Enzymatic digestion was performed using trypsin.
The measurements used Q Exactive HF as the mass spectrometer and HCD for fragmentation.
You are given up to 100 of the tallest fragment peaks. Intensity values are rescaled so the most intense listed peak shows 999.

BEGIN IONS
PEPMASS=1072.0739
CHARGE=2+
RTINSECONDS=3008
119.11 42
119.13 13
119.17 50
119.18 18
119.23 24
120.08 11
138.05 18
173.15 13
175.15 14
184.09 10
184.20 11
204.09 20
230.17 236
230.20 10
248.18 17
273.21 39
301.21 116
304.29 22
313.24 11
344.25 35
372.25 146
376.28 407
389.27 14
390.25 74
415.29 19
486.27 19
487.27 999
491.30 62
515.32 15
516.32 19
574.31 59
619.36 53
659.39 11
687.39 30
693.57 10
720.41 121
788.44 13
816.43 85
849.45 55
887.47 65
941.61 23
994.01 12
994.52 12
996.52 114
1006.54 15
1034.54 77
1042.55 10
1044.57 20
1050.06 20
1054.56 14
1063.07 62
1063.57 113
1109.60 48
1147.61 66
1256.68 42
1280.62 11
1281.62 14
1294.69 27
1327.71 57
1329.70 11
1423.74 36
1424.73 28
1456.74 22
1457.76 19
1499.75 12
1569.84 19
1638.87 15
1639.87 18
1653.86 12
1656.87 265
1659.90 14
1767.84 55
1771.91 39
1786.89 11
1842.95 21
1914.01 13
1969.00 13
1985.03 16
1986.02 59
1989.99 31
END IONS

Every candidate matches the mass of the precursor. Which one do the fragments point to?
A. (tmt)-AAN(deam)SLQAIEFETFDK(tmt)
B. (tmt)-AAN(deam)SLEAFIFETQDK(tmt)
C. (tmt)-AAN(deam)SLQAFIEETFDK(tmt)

Option: B; peptide: (tmt)-AAN(deam)SLEAFIFETQDK(tmt). Count of matched b and y ions: 13 for A, 25 for B and 13 for C.

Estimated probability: 99%
Identified fragments: 376.28 (y_1); 491.30 (y_2); 619.36 (y_3); 720.41 (y_4); 849.45 (y_5); 996.52 (y_6); 1109.60 (y_7); 1256.68 (y_8); 1327.71 (y_9); 1456.74 (y_10); 1569.84 (y_11); 1656.87 (y_12); 1771.91 (y_13); 1842.95 (y_14); 301.21 (b_1); 372.25 (b_2); 487.27 (b_3); 574.31 (b_4); 687.39 (b_5); 816.43 (b_6); 887.47 (b_7); 1034.54 (b_8); 1147.61 (b_9); 1294.69 (b_10); 1423.74 (b_11); 1638.87 (y_12-H2O); 273.21 (a_1); 344.25 (a_2); 659.39 (a_5); 788.44 (a_6); 1006.54 (a_8); 1063.07 (precursor-H2O++); 1063.57 (precursor-NH3++); 120.08 (imm. F); 230.17 (whole tag); 1639.87 (y_12-H2O 13C)